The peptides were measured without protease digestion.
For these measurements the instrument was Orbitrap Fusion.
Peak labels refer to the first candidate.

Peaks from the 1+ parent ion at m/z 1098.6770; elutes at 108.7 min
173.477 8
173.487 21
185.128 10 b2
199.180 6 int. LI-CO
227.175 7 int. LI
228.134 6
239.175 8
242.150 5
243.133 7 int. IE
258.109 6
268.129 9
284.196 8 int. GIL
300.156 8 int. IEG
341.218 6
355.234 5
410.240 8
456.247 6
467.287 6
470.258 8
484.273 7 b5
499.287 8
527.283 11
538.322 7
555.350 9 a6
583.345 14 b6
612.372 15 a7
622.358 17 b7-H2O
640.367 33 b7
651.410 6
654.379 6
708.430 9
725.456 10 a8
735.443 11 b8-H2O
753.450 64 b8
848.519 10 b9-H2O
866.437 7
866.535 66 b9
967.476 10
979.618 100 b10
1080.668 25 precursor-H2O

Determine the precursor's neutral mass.
Neutral mass = 1 × (m/z − 1.00728) = 1097.670 Da.

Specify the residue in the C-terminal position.
Threonine, i.e. T.

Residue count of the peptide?
Residue count: 11.

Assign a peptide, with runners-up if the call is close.
ALIEGVGILLT
Estimated confidence: 0.98
Not ruled out: none

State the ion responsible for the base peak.
m/z: 979.618 | Ion: b10 | Description: the first 10 residues (ALIEGVGILL), charge 1+

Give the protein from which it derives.
Mitochondrial import inner membrane translocase subunit Tim17-B (TIMM17B, O60830), residues 124 to 134.